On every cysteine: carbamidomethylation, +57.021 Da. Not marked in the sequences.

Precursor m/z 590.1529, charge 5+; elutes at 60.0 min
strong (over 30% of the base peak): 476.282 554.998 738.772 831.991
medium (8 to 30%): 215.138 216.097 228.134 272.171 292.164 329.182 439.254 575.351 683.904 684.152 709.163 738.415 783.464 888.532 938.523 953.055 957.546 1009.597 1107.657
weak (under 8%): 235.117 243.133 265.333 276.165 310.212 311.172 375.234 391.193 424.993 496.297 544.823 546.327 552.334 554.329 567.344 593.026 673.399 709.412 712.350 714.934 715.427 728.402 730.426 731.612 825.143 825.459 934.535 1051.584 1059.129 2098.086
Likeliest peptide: LTNIYKPVLEIPHLRPKPVYVTVTR 99%
Mods: none | Elemental formula: C139H228N36O34 | Monoisotopic mass: 2945.7219 Da | Protein match: Ral GTPase-activating protein subunit alpha-2 (Ralgapa2, A3KGS3) | Protein's organism: Mus musculus | Neutral mass: 2945.728 Da | Residues the ladder does not order: L1-T2, I4-K6, L14-K17, P18-V19, T24-R25
What each peak is:
- b2+, 215.14
- TN internal, 216.10
- NI internal, 228.13
- PH internal, 235.12
- LE internal, 243.13
- y2+, 276.17
- YK internal, 292.16
- PVL internal, 310.21
- b3-H2O+, 311.17
- b3+, 329.18
- y3+, 375.23
- PVLE internal, 439.25
- y4+, 476.28
- PVLEI internal, 552.33
- y14+++, 555.00
- y5+, 575.35
- y17+++, 673.40
- y12++, 714.93
- y6+, 738.42
- y19+++, 738.77
- y13++, 783.46
- y14++, 831.99
- y15++, 888.53
- y8+, 934.54
- y16++, 953.06
- y17++, 1009.60
- y18++, 1059.13
- y19++, 1107.66

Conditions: The biological source of the sample is Mus musculus. The sample: material: macrophages; treatment: interleukin-4; extract: K-ε-GG ubiquitin remnant peptide enrichment. Protease: trypsin. The mass spectrometer used was Q Exactive, with HCD as the fragmentation method.